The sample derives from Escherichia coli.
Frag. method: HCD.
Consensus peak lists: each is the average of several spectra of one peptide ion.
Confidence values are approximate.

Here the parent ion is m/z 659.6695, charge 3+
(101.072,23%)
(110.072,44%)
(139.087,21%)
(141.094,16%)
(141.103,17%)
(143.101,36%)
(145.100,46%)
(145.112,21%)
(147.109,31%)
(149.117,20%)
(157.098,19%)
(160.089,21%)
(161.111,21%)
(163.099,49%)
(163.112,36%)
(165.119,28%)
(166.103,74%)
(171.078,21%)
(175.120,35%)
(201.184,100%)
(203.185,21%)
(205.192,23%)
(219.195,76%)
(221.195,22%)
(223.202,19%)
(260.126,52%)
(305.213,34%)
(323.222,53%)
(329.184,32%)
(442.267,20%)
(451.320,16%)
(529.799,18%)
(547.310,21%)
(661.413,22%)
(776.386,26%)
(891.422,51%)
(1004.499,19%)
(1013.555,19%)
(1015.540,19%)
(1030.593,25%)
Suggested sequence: [iTRAQ8plex]-HNTSTQLN[Deamidated]GENSTLR
Match confidence: good, 90%
Elemental formula: C73[13C]7H133N26[15N]O31; Theoretical neutral mass: 1975.9866 Da; Intensity explained: 22%; From protein: Iron-sulfur cluster assembly protein SufD (sufD, P77689); Location: 255-269; Residues whose order the peaks leave open: N2-T3, S4-Q6, G9-L14
Annotated peaks: y1 175.120, y7 776.386, y8 891.422, y9 1004.499, b1 442.267, b3(2+) 329.184, Q immonium 101.072, H immonium 110.072, tag ion 305.213